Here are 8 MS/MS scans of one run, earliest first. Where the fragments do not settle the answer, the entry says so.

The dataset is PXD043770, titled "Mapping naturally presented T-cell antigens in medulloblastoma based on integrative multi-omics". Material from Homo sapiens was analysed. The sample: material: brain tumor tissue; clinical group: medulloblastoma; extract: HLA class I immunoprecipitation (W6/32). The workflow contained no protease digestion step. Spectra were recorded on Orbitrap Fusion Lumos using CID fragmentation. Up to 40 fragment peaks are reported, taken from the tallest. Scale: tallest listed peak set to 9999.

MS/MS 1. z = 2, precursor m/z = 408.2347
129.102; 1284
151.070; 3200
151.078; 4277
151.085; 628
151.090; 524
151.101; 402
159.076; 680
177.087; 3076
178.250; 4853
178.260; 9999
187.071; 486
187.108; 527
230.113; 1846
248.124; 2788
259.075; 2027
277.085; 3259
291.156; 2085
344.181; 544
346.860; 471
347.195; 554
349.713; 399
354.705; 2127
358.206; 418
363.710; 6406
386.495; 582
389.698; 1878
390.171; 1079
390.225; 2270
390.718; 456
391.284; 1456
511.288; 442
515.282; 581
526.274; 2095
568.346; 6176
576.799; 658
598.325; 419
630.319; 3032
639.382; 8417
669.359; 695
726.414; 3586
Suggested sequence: KTAGPIASA, 0.99
Monoisotopic mass: 814.4549 Da | Precursor error: -0.0 ppm | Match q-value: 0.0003 | Organism: Homo sapiens | Precursor neutral mass: 814.455 Da
Annotation: 639.38 b7, 363.71 b8²⁺, 568.35 b6, 726.41 b8, 177.09 y2, 248.12 y3, 354.71 b8-H2O²⁺, 230.11 y3-H2O, 669.36 y8-H2O, 159.08 y2-H2O, 515.28 y6, 358.21 b4

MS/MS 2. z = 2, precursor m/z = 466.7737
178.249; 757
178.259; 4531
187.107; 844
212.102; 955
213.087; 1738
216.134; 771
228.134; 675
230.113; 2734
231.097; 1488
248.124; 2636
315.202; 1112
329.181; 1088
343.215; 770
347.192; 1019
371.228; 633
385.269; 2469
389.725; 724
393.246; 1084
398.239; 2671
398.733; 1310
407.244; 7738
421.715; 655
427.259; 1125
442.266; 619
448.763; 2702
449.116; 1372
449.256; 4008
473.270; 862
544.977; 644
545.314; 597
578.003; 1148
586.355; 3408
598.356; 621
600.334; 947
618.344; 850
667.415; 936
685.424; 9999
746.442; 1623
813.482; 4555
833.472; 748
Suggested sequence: VSKGTLVQT, 0.99
Monoisotopic mass: 931.5338 Da | Precursor error: -1.1 ppm | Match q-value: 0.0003 | Precursor neutral mass: 931.533 Da
Annotation: 685.42 b7, 407.24 b8²⁺, 813.48 b8, 586.36 b6, 230.11 y2-H2O, 398.24 b8-H2O²⁺, 248.12 y2, 746.44 y7, 231.10 y2-NH3, 398.73 b8-NH3²⁺, 315.20 b3, 329.18 y3-H2O, 347.19 y3, 600.33 y6-H2O, 667.42 b7-H2O, 473.27 b5, 618.34 y6, 187.11 b2, 216.13 internal-SK, 343.22 b7²⁺, 833.47 y8, 228.13 b5-H2O²⁺, 371.23 internal-GTLV, 442.27 y4-H2O

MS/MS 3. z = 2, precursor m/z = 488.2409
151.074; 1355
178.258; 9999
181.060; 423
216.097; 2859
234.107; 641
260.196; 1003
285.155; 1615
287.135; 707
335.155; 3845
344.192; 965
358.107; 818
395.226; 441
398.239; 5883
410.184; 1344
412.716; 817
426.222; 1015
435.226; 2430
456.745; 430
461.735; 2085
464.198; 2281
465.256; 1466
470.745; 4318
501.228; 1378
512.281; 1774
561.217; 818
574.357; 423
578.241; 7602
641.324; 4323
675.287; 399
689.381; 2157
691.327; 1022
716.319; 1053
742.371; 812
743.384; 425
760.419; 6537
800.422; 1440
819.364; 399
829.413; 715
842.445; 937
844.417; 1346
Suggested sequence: GQVINETSQ, 0.99
Monoisotopic mass: 974.4669 Da | Precursor error: +0.4 ppm | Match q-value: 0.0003 | Organism: Homo sapiens | Precursor neutral mass: 974.467 Da
Annotation: 578.24 y5, 398.24 b4, 641.32 b6, 335.16 y3, 216.10 y2-H2O, 464.20 y4, 512.28 b5, 285.16 b3, 691.33 y6, 561.22 y5-NH3, 742.37 b7, 234.11 y2
Another precursor seems to contribute: SQADVSQKL [z=2] - 260.20 y2, 287.14 b3, 501.23 b5, 574.36 y5, 689.38 y6, 716.32 b7, 760.42 y7, 844.42 b8

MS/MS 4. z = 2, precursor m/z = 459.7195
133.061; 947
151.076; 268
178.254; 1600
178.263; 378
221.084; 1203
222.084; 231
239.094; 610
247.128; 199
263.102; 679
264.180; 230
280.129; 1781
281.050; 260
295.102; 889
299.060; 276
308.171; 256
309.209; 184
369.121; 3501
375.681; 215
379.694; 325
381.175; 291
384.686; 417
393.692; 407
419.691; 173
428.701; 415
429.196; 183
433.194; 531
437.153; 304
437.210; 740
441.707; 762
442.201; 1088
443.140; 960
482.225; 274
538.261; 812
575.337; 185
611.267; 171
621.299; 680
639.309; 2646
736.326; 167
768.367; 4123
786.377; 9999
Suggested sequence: GIHETTFN, 0.99
Monoisotopic mass: 917.4243 Da | Precursor error: +0.2 ppm | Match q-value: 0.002 | Precursor neutral mass: 917.424 Da
Annotation: 786.38 b7, 768.37 b7-H2O, 639.31 b6, 280.13 y2, 133.06 y1, 538.26 b5, 437.21 b4, 621.30 b6-H2O, 263.10 y2-NH3, 384.69 b7-H2O²⁺, 393.69 b7²⁺, 381.18 y3, 482.23 y4, 308.17 b3, 611.27 y5

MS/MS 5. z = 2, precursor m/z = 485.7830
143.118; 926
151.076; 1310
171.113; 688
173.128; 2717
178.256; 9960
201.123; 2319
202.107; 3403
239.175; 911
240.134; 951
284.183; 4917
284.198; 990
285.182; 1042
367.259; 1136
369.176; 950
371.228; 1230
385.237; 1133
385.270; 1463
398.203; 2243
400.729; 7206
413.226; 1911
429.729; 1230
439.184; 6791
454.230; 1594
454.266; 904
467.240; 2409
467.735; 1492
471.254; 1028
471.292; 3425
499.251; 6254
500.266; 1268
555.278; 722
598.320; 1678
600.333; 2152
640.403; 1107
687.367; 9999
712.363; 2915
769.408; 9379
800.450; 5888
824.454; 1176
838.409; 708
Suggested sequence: GLLSEQKPV, 0.65 / GIISEPLNK, 0.15 / GILSEPGKLG, 0.05
Different peptides fit this precursor.
Precursor neutral mass: 969.551 Da
Annotation under the best match: 687.37 y6, 400.73 y7²⁺, 800.45 y7, 471.29 y4, 600.33 y5, 500.27 b5, 371.23 b4, 284.20 b3, 143.12 a2, 454.27 y4-NH3, 171.11 b2

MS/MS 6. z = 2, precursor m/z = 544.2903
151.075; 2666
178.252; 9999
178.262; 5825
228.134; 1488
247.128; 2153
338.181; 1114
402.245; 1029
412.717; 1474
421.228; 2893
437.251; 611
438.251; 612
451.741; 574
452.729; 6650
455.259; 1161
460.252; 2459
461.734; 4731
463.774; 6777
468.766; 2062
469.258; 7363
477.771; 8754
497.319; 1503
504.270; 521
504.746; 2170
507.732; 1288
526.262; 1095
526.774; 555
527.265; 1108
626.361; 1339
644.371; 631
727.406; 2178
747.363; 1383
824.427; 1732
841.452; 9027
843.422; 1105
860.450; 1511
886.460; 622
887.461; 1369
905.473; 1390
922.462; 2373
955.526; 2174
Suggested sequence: LNLRETNLD, 0.99
Monoisotopic mass: 1086.5669 Da | Precursor error: -0.8 ppm | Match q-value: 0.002 | Organism: Homo sapiens | Precursor neutral mass: 1086.566 Da
Annotation: 841.45 b7, 477.77 b8²⁺, 469.26 b8-NH3²⁺, 421.23 b7²⁺, 727.41 b6, 247.13 y2, 468.77 b8-H2O²⁺, 824.43 b7-NH3, 860.45 y7, 497.32 b4, 228.13 b2, 412.72 b7-NH3²⁺, 747.36 y6, 626.36 b5, 843.42 y7-NH3

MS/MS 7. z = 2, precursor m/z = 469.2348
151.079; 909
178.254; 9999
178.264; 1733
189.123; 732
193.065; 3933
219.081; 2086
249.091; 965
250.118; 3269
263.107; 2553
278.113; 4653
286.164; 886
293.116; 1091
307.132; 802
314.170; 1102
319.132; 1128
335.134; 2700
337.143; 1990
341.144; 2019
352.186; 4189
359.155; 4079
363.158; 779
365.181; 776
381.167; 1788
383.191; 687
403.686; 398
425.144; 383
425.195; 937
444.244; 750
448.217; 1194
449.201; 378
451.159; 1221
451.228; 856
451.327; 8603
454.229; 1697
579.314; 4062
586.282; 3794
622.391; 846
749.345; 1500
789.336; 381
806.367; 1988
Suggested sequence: SAAELNYGL, 0.85
Monoisotopic mass: 936.4553 Da | Precursor error: -0.2 ppm | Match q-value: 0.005 | Organism: Homo sapiens | Precursor neutral mass: 936.455 Da
Annotation: 352.19 y3, 359.16 b4, 579.31 y5, 586.28 b6, 335.13 internal-NYG, 341.14 b4-H2O, 806.37 b8, 454.23 b5-H2O, 749.35 b7, 448.22 y4-H2O, 314.17 internal-AEL, 189.12 y2, 789.34 b8-NH3, 449.20 y4-NH3

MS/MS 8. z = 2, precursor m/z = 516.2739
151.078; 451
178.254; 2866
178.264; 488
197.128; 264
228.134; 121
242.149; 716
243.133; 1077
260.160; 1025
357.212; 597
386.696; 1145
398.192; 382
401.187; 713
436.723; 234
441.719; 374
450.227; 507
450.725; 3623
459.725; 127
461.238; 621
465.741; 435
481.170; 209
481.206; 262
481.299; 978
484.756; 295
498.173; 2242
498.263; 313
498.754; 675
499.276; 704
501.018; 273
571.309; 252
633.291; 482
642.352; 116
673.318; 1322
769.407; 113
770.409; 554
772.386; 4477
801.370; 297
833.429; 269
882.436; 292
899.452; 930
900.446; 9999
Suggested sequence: IPYSPDVQI, 0.85
Monoisotopic mass: 1030.5335 Da | Precursor error: -0.3 ppm | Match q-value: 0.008 | Organism: Homo sapiens | Precursor neutral mass: 1030.533 Da
Annotation: 900.45 b8, 772.39 b7, 673.32 b6, 243.13 y2-NH3, 260.16 y2, 242.15 y2-H2O, 461.24 b4, 882.44 b8-H2O, 571.31 y5, 228.13 internal-VQ